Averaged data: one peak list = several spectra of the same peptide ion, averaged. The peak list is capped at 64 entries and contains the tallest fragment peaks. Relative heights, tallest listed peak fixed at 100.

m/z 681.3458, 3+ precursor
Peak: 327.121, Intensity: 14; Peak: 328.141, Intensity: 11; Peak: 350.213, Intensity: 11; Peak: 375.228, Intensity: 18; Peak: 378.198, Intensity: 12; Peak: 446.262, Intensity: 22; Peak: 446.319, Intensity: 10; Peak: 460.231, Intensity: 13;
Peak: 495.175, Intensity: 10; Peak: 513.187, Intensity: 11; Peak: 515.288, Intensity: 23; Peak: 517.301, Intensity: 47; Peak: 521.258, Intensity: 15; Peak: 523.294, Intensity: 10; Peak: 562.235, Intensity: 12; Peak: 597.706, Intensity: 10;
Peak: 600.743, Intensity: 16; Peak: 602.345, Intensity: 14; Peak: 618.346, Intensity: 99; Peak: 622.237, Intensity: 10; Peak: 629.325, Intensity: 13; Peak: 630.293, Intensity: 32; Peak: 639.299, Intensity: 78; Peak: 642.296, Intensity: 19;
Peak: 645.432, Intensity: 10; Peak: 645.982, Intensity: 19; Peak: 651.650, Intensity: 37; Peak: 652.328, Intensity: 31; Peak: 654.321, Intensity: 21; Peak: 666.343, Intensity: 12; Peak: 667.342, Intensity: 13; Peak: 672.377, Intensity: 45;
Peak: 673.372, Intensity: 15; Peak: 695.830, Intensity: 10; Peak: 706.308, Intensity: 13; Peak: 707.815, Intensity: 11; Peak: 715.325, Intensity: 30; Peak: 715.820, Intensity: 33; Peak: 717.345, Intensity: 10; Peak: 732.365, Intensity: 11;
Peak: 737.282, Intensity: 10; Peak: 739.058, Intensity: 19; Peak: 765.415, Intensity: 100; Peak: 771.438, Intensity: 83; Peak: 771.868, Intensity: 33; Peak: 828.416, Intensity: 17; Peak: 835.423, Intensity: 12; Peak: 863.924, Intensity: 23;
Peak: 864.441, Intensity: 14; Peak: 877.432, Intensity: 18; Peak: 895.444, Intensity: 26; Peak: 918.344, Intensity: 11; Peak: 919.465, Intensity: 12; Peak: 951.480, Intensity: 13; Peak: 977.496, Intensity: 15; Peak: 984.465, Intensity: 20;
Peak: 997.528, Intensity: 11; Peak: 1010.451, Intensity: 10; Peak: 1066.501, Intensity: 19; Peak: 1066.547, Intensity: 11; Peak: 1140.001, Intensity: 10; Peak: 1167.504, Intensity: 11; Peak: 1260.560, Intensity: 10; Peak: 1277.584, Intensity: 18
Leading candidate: VFLYELPGGDGEFTAAVTR
Estimated probability: 0.99
Mods: none
Ion assignments:
Peak: 327.121, Intensity: 14 int. PGGD; Peak: 328.141, Intensity: 11 unassigned; Peak: 350.213, Intensity: 11 unassigned; Peak: 375.228, Intensity: 18 y3; Peak: 378.198, Intensity: 12 unassigned; Peak: 446.262, Intensity: 22 y4; Peak: 446.319, Intensity: 10 unassigned; Peak: 460.231, Intensity: 13 unassigned;
Peak: 495.175, Intensity: 10 unassigned; Peak: 513.187, Intensity: 11 int. PGGDGE; Peak: 515.288, Intensity: 23 unassigned; Peak: 517.301, Intensity: 47 y5; Peak: 521.258, Intensity: 15 unassigned; Peak: 523.294, Intensity: 10 b4; Peak: 562.235, Intensity: 12 unassigned; Peak: 597.706, Intensity: 10 unassigned;
Peak: 600.743, Intensity: 16 unassigned; Peak: 602.345, Intensity: 14 unassigned; Peak: 618.346, Intensity: 99 y6; Peak: 622.237, Intensity: 10 unassigned; Peak: 629.325, Intensity: 13 unassigned; Peak: 630.293, Intensity: 32 y13-H2O 2+; Peak: 639.299, Intensity: 78 y13 2+; Peak: 642.296, Intensity: 19 unassigned;
Peak: 645.432, Intensity: 10 unassigned; Peak: 645.982, Intensity: 19 unassigned; Peak: 651.650, Intensity: 37 unassigned; Peak: 652.328, Intensity: 31 b5; Peak: 654.321, Intensity: 21 unassigned; Peak: 666.343, Intensity: 12 unassigned; Peak: 667.342, Intensity: 13 unassigned; Peak: 672.377, Intensity: 45 unassigned;
Peak: 673.372, Intensity: 15 unassigned; Peak: 695.830, Intensity: 10 y14 2+; Peak: 706.308, Intensity: 13 unassigned; Peak: 707.815, Intensity: 11 unassigned; Peak: 715.325, Intensity: 30 unassigned; Peak: 715.820, Intensity: 33 unassigned; Peak: 717.345, Intensity: 10 unassigned; Peak: 732.365, Intensity: 11 unassigned;
Peak: 737.282, Intensity: 10 unassigned; Peak: 739.058, Intensity: 19 unassigned; Peak: 765.415, Intensity: 100 b6; Peak: 771.438, Intensity: 83 unassigned; Peak: 771.868, Intensity: 33 unassigned; Peak: 828.416, Intensity: 17 unassigned; Peak: 835.423, Intensity: 12 unassigned; Peak: 863.924, Intensity: 23 unassigned;
Peak: 864.441, Intensity: 14 unassigned; Peak: 877.432, Intensity: 18 y8-NH3; Peak: 895.444, Intensity: 26 unassigned; Peak: 918.344, Intensity: 11 unassigned; Peak: 919.465, Intensity: 12 b8; Peak: 951.480, Intensity: 13 y9; Peak: 977.496, Intensity: 15 unassigned; Peak: 984.465, Intensity: 20 unassigned;
Peak: 997.528, Intensity: 11 unassigned; Peak: 1010.451, Intensity: 10 unassigned; Peak: 1066.501, Intensity: 19 y10; Peak: 1066.547, Intensity: 11 unassigned; Peak: 1140.001, Intensity: 10 unassigned; Peak: 1167.504, Intensity: 11 unassigned; Peak: 1260.560, Intensity: 10 y13-NH3; Peak: 1277.584, Intensity: 18 b12

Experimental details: Taxonomy: Zea mays. Method used for fragmentation: CID.